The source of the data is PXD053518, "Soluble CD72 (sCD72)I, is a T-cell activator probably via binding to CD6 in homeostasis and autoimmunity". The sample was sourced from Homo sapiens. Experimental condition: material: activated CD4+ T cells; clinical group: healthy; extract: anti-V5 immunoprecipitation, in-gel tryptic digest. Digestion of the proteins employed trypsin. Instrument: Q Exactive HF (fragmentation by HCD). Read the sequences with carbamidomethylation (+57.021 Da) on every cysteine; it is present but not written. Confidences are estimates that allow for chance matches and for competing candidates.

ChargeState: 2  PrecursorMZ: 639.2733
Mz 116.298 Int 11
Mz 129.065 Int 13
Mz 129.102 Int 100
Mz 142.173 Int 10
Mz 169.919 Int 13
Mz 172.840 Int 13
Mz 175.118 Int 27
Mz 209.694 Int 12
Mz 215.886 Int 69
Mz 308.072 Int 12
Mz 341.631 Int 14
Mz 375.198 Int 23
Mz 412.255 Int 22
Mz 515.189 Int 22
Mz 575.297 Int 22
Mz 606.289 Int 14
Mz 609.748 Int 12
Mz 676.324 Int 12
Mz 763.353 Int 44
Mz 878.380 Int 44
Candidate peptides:
1. (pyro)-QCKDSATEAER [99%]
Modified residues: cyclisation to pyroglutamate on the N-terminus
Chemical formula: C49H80N16O22S
Mass error: -2.6 ppm
Measured neutral mass: 1276.532 Da
Explained peaks: 175.118 = y1; 375.198 = y3; 676.324 = y6; 763.353 = y7; 878.380 = y8; 515.189 = b4